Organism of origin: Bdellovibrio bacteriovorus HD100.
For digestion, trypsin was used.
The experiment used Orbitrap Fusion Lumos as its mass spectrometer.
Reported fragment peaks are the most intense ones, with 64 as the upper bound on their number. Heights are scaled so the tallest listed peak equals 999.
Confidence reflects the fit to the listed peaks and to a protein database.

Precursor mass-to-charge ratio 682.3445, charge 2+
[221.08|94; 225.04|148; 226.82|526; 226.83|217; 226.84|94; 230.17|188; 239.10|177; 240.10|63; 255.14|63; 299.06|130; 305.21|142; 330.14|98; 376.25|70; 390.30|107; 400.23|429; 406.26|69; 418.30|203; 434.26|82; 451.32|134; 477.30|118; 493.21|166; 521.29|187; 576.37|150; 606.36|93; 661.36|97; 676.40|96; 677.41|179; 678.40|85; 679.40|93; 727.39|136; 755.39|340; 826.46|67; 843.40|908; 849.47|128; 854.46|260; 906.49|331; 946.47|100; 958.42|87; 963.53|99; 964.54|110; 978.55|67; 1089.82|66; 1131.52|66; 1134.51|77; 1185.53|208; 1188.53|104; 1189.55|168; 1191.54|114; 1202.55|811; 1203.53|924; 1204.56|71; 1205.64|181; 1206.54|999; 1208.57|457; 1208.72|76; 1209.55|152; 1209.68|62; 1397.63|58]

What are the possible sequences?
1) (+304.21)-TDSFVYGDR - 0.98

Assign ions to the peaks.
y7 843.40 | b4 755.39 | b5 854.46 | b2 521.29 | y4-NH3 493.21 | tag ion 305.21 | a4 727.39 | y3-NH3 330.14 | y8 958.42 | b1 406.26 | a5 826.46

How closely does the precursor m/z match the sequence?
Error +0.3 ppm vs. calculated m/z 682.3443.

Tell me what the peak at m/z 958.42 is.
Identity of m/z 958.42: y8 - the last 8 residues (DSFVYGDR), charge 1+.

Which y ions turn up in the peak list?
y7 and y8.